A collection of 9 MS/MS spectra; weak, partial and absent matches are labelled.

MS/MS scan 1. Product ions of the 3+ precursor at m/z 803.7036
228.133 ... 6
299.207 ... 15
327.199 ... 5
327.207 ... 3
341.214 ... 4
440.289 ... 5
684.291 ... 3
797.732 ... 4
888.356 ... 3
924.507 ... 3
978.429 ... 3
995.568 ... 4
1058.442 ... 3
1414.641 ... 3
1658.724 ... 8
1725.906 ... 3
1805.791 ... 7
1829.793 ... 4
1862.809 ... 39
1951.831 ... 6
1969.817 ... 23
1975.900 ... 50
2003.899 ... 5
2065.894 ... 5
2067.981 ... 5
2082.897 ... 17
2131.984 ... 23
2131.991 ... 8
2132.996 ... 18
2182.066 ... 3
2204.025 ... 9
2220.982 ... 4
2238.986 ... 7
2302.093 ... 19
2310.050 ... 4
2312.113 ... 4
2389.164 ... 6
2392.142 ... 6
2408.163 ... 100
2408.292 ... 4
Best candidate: VAGVLGFAATHNLYSM(diox)DDC(cam)AHK (35%)
Ions assigned:
  1969.817 y17
  2082.897 y18
  299.207 a4
  2238.986 y20
  228.133 b3
  1951.831 y17-H2O
  327.199 b4
  440.289 b5
  2065.894 y18-NH3
  2310.050 y21
  2220.982 y20-H2O

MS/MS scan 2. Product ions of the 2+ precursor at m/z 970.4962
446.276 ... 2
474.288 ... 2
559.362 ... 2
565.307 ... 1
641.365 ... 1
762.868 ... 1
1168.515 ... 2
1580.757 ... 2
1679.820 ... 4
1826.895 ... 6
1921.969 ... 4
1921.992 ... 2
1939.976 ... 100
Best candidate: IFVGGIK(cam)EDTEEYNLR (35%)
Ions assigned:
  1939.976 prec
  1826.895 y15
  1679.820 y14
  1580.757 y13
  1168.515 y9
  565.307 y4

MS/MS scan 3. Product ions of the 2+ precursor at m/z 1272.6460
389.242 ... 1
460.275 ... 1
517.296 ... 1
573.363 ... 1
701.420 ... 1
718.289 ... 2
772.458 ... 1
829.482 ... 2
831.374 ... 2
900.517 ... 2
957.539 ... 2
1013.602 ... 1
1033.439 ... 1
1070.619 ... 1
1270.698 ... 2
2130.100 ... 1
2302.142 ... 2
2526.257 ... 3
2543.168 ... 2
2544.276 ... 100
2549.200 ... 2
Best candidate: LEGDSTDLSDQIAE(cam)LQAQIAELK (70%)
Ions assigned:
  2544.276 prec
  831.374 b8
  900.517 y8
  718.289 b7
  2302.142 y21
  1270.698 y11
  460.275 y4
  701.420 y6
  2130.100 y19
  1033.439 b10
  772.458 y7
  389.242 y3
  1013.602 y9
  573.363 y5

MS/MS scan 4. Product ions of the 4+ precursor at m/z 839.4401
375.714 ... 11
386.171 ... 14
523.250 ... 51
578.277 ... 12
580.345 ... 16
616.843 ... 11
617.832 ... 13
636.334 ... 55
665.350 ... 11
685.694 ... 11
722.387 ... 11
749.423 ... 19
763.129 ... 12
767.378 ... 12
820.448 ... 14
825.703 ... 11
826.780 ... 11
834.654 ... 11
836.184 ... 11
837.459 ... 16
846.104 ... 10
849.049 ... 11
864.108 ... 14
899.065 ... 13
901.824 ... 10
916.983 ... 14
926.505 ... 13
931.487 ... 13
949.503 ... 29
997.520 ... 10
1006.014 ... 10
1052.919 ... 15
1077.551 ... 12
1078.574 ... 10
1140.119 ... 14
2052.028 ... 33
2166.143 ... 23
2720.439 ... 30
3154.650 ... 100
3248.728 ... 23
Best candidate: none found

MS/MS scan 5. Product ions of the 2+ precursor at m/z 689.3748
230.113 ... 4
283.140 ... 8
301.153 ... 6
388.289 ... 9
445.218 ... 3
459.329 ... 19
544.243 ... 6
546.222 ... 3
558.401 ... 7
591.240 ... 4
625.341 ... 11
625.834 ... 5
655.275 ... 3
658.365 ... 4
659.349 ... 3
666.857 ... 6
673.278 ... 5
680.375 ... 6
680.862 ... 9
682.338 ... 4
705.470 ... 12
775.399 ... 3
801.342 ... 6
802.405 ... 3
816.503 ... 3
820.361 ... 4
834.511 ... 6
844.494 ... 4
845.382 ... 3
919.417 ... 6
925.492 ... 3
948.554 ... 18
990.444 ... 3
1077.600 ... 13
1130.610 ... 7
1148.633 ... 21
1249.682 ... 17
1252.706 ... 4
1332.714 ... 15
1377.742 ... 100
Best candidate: (cam)-ATAENEFVALKK (85%)
Modified residues: carbamidomethylation on the N-terminus
Molecular formula: C61H100N16O20
Ions assigned:
  1377.742 prec
  1148.633 y10
  459.329 y4
  948.554 y8
  1249.682 y11
  1077.600 y9
  705.470 y6
  625.341 y11++
  388.289 y3
  680.862 prec-NH3++
  283.140 b3-H2O
  558.401 y5
  1130.610 y10-H2O
  919.417 b8
  834.511 y7
  680.375 prec-H2O++
  301.153 b3
  544.243 b5
  673.278 b6
  230.113 b2
  820.361 b7
  816.503 y7-H2O
  990.444 b9
  655.275 b6-H2O

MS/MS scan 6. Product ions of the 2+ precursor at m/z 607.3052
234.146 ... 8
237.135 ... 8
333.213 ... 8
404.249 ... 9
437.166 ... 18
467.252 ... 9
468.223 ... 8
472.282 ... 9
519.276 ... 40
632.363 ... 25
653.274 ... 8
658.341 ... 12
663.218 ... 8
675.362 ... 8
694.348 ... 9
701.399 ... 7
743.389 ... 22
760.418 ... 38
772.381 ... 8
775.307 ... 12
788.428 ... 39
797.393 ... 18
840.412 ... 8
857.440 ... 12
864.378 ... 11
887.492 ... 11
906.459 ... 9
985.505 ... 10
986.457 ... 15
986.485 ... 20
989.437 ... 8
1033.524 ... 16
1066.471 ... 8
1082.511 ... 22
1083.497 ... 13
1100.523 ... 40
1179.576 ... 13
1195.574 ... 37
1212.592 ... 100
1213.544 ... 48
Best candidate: LN(-nh3)QDQLDAVSK (65%); alternatively LNQ(-nh3)DQLDAVSK (10%)
The site of the modification is ambiguous.
Ions assigned for the leading candidate:
  1100.523 y10
  519.276 y5
  760.418 y7
  632.363 y6
  1082.511 y10-H2O
  743.389 y7-NH3
  986.485 y9-NH3
  437.166 b4-NH3
  1083.497 y10-NH3
  857.440 y8-H2O
  864.378 b8-NH3
  985.505 y9-H2O
  404.249 y4
  333.213 y3
  234.146 y2

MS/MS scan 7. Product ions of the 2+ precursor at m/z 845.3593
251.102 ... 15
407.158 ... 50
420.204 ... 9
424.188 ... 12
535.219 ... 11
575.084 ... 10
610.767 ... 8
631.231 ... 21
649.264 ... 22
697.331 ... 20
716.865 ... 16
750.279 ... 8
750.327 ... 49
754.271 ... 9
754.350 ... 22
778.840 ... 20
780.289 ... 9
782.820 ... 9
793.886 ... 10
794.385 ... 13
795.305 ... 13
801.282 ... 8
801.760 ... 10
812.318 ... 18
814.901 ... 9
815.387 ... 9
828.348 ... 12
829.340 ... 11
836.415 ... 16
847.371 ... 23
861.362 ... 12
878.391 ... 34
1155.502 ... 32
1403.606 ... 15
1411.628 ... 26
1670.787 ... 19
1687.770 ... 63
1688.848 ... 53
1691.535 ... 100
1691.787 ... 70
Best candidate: N(deam)YQQNYQNSESGEK (90%)
Modified residues: deamidation on N1
Molecular formula: C69H100N20O30
Protein: Y-box-binding protein 1 (Ybx1, P62960)
Ions assigned:
  407.158 b3
  750.327 y7
  878.391 y8
  1155.502 y10
  1411.628 y12
  649.264 b5
  778.840 y13-H2O++
  812.318 b6
  251.102 a2
  795.305 b6-NH3
  861.362 y8-NH3
  535.219 b4
  420.204 y4

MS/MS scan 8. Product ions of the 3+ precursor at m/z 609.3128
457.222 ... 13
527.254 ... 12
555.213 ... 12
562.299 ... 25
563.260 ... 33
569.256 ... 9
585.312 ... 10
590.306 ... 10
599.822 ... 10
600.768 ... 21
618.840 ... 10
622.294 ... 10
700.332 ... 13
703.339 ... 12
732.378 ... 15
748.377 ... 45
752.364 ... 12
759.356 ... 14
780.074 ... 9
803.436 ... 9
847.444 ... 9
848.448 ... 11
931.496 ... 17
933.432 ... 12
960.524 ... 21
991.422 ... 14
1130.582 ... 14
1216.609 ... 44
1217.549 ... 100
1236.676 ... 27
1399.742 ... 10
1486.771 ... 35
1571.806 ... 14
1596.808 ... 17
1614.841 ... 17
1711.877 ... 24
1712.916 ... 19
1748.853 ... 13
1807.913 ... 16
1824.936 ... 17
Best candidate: NPQSYLYLVK(cam)GQC(cam)AK (75%)
Ions assigned:
  748.377 y6
  1486.771 y12
  563.260 y5
  1236.676 y10
  562.299 y9++
  1711.877 y14
  960.524 y8
  1596.808 y13-H2O
  1614.841 y13
  752.364 int(PQSYLY)
  703.339 b6
  1399.742 y11
  618.840 y10++
  847.444 y7

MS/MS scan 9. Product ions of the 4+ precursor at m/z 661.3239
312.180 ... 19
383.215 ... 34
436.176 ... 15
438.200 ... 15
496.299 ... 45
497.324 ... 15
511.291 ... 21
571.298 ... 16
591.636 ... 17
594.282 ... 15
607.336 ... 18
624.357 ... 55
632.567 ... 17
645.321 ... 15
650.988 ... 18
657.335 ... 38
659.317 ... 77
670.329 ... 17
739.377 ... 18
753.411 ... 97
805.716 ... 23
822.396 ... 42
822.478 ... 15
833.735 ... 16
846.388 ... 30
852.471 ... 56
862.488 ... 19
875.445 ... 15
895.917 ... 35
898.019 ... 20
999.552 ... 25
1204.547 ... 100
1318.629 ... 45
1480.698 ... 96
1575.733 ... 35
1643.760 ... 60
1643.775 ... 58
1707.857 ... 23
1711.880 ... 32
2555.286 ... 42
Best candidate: SGSVLHH(cam)WNEIYYFVEQLAHR (25%); alternatively SGSVLH(cam)HWNEIYYFVEQLAHR (20%); alternatively (cam)-SGSVLHHWNEIYYFVEQLAHR (15%); alternatively SGSVLHHWNE(cam)IYYFVEQLAHR (5%)
The site of the modification is ambiguous.
Ions assigned for the leading candidate:
  1204.547 b10
  753.411 y6
  1480.698 b12
  659.317 b11++
  1643.760 b13
  852.471 y7
  624.357 y5
  496.299 y4
  2555.286 y20
  895.917 b14++
  383.215 y3
  312.180 y2
  607.336 y5-NH3

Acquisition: Organism: Mus musculus. Cell lysis, YBX1 immunoprecipitation, SDS-PAGE, in-gel reduction (DTT), alkylation (iodoacetamide) and trypsin digestion, peptide extraction with acetonitrile/formic acid; LC-MS/MS on Q Exactive HF. Protease used: trypsin. Note that the data were acquired on Q Exactive HF with CID fragmentation.